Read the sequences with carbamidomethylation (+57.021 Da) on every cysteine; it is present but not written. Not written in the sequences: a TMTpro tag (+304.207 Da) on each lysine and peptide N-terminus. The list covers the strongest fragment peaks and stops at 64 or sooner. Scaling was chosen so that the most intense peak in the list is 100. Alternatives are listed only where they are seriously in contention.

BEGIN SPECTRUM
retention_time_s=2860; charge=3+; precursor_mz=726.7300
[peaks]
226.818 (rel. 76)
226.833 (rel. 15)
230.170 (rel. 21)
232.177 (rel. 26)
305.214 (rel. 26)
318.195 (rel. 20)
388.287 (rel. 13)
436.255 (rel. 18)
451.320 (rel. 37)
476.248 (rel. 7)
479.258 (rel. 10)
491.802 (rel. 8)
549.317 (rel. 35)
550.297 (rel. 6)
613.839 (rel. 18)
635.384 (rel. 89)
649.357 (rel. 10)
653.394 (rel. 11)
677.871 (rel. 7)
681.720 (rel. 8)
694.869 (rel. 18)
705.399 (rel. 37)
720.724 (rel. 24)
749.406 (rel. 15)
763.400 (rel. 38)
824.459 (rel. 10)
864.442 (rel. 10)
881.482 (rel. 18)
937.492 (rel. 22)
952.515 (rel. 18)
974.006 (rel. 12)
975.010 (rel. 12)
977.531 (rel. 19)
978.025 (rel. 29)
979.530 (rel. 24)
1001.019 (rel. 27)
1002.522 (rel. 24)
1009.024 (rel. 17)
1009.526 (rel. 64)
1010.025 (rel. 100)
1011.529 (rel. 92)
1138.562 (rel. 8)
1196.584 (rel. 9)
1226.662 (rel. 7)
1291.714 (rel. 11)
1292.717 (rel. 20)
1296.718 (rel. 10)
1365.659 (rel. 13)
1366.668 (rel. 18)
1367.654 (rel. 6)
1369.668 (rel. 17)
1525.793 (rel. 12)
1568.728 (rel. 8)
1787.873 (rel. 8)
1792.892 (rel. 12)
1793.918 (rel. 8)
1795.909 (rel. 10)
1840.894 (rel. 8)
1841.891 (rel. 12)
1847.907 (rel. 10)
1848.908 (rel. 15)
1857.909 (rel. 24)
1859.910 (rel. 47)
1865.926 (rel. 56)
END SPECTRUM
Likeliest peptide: MNKDEAGGNW(+15.99)K
Match confidence: highly likely
Runners-up: none
Theoretical neutral mass: 2177.1721 Da | Error: -1.8 ppm | Intensity explained: 29% | Bonds covered: 9 of 10 | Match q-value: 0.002 | Stretches of unproven order: G8-N9
Fragment annotation: 635.384 (y2-H2O+); 763.400 (b9++); 451.320 (y1+); 549.317 (b4++); 305.214 (intact tag); 720.724 (p-H2O+++); 436.255 (b1+); 952.515 (y6+); 881.482 (y5+); 613.839 (b5++); 1525.793 (b9+); 653.394 (y2+); 864.442 (b10++); 824.459 (y4+); 649.357 (b6++); 1196.584 (y8+); 491.802 (b3++); 677.871 (b7++); 1226.662 (b5+); 550.297 (b2+)

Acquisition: Protein digestion was performed with trypsin. Spectrometer: Orbitrap Fusion Lumos.